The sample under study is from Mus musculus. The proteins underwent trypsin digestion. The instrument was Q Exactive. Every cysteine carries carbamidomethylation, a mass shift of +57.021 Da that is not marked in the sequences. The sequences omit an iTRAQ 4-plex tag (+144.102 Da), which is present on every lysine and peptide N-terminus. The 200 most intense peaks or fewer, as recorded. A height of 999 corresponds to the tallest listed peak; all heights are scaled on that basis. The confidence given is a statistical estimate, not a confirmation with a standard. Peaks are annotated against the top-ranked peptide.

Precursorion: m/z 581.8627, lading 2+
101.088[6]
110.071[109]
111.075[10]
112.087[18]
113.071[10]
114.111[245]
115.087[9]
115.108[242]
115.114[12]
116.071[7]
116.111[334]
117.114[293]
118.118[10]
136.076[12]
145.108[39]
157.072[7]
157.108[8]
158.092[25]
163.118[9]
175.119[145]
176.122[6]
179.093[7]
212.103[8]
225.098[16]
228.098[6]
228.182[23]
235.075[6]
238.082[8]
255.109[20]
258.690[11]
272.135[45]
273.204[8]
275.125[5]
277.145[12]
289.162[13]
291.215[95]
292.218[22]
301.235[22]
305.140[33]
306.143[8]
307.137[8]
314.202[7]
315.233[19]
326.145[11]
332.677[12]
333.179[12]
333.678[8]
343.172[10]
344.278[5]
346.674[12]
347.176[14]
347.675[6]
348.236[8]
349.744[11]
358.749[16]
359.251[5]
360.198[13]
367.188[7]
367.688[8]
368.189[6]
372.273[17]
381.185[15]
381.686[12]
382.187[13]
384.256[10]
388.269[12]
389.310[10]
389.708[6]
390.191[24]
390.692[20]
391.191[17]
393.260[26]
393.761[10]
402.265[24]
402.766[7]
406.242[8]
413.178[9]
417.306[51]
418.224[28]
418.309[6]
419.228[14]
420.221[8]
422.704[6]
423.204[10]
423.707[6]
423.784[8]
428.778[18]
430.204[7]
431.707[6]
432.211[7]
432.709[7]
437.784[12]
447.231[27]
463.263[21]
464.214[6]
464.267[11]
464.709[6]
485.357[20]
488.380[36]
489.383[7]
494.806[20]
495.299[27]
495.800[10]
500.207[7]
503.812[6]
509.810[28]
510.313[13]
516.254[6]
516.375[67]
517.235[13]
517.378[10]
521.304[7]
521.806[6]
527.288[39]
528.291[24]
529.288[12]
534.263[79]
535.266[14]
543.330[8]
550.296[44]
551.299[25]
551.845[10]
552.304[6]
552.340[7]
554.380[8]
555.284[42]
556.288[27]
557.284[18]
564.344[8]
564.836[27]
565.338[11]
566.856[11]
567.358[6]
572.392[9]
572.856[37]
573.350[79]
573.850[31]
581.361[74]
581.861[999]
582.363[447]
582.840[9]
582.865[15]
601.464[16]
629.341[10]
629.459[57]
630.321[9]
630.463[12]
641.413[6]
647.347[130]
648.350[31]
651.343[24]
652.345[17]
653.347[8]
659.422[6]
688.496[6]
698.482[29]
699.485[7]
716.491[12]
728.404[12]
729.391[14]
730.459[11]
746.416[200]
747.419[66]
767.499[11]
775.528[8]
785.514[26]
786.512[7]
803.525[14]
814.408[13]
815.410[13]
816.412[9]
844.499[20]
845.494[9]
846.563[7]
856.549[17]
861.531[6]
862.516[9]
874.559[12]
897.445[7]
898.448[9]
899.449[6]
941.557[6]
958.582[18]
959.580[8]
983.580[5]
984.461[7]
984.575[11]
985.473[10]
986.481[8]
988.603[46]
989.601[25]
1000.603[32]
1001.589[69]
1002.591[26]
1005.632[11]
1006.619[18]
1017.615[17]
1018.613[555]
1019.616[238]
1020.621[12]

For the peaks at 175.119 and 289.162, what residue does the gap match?
The observed gap, 114.043, agrees with the residue mass of asparagine (N), 114.043.

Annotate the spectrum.
581.86 = prec^2, 582.36 = prec^2 13C, 116.11 = tag reporter, 117.11 = tag reporter, 114.11 = tag reporter, 115.11 = tag reporter, 746.42 = y7, 175.12 = y1, 647.35 = y6, 534.26 = y5, 573.35 = prec-17^2, 516.38 = b2, 747.42 = y7 13C, 629.46 = b3, 417.31 = b1, 988.60 = b7, 272.14 = y2-17, 145.11 = intact tag, 572.86 = prec-18^2, 488.38 = a2, 573.85 = prec-17^2 13C, 648.35 = y6 13C, 698.48 = b4-18, 447.23 = y4, 393.26 = b5-18^2, 785.51 = b5-18, 989.60 = b7 13C, 158.09 = y1-17, 402.27 = b5^2, 494.81 = b7^2, 112.09 = imm. R-17, 428.78 = b6-18^2, 856.55 = b6-18, 601.46 = a3, 358.75 = b4^2, 582.87 = prec^2 13C2, 729.39 = y7-17, 535.27 = y5 13C, 803.53 = b5, 289.16 = y2, 517.24 = y5-17, 360.20 = y3, 437.78 = b6^2, 716.49 = b4, 728.40 = y7-18, 630.46 = b3 13C, 874.56 = b6, 115.11 = tag reporter, 349.74 = b4-18^2, 343.17 = y3-17, 389.31 = a1, 517.38 = b2 13C, 118.12 = tag reporter 13C, 629.34 = y6-18, 393.76 = b5-18^2 13C, 630.32 = y6-17, 157.11 = y1-18, 775.53 = a5, 786.51 = b5-18 13C, 430.20 = y4-17, 402.77 = b5^2 13C, 846.56 = a6, 699.49 = b4-18 13C, 489.38 = a2 13C, 516.25 = y5-18, 418.31 = b1 13C, 688.50 = a4, 176.12 = y1 13C, 359.25 = b4^2 13C

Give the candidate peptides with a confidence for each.
KVISSANR (confident)

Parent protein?
Large ribosomal subunit protein uL2 (Rpl8, P62918), residues 156 to 163; it is shared, with other genes numbering 1.

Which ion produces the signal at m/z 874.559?
The ion b6 accounts for m/z 874.559: the first 6 residues (KVISSA), charge 1+.